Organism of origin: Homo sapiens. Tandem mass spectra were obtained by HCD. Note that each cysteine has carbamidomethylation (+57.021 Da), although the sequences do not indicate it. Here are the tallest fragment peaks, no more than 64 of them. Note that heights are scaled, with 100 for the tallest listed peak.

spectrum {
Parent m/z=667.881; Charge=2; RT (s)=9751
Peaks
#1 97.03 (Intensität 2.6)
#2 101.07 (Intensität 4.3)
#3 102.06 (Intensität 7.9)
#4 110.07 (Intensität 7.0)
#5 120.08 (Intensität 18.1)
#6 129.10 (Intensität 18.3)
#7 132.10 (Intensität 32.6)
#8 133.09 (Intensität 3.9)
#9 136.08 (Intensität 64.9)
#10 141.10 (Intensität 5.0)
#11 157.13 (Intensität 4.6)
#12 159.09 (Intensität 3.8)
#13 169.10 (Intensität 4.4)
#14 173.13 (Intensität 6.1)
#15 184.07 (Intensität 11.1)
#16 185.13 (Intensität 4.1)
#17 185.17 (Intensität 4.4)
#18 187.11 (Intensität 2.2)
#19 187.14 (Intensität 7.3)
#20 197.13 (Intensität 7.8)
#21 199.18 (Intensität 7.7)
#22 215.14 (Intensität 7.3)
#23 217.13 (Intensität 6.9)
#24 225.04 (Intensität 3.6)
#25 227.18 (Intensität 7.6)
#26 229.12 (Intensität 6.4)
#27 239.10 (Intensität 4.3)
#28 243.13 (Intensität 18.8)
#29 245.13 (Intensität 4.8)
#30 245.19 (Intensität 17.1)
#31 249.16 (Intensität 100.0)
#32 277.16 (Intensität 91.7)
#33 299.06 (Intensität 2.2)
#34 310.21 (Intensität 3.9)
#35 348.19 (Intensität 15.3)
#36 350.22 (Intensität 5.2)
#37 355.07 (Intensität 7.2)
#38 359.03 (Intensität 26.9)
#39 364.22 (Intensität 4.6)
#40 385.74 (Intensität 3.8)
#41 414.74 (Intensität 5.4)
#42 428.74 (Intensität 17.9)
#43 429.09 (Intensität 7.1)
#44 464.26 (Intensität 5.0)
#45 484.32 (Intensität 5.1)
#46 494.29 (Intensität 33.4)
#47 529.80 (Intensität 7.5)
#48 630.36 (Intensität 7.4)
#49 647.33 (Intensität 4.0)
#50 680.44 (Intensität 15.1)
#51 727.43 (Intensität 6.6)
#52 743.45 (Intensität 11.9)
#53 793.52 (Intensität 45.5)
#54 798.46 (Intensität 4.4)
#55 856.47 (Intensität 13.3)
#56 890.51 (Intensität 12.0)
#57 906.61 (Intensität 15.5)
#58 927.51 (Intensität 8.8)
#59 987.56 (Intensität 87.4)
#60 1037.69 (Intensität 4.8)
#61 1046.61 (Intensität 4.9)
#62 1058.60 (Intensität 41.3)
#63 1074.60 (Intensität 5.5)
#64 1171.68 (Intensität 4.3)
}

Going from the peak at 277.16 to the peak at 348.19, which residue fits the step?
Spacing 71.03 -> alanine (A), residue mass 71.04.

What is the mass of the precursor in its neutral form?
M = (m/z − 1.00728) × 2 = 1333.747 Da.

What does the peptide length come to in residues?
11 residues long.

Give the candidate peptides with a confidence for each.
YLAPFLRNVEL
Match probability: 0.99
Runners-up: none in contention

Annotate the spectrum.
132.10 → y1
630.36 → y5
743.45 → y6
890.51 → y7
987.56 → y8
494.29 → y8(2+)
1058.60 → y9
529.80 → y9(2+)
1171.68 → y10
277.16 → b2
348.19 → b3
243.13 → y2-18
249.16 → a2
141.10 → int AP-28
157.13 → int LA-28
169.10 → int AP
185.13 → int LA
217.13 → int PF-28
229.12 → int VE
245.13 → int PF
727.43 → int PFLRNV
102.06 → Imm-E
120.08 → Imm-F
136.08 → Imm-Y

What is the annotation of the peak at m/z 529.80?
m/z 529.80 is labelled y9(2+), which refers to the last 9 residues (APFLRNVEL), charge 2+.

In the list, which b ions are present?
b2 and b3.

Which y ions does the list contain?
y1, y5, y6, y7, y8, y9 and y10.

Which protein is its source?
CCR4-NOT transcription complex subunit 1 (CNOT1, A5YKK6), residues 2074 to 2084.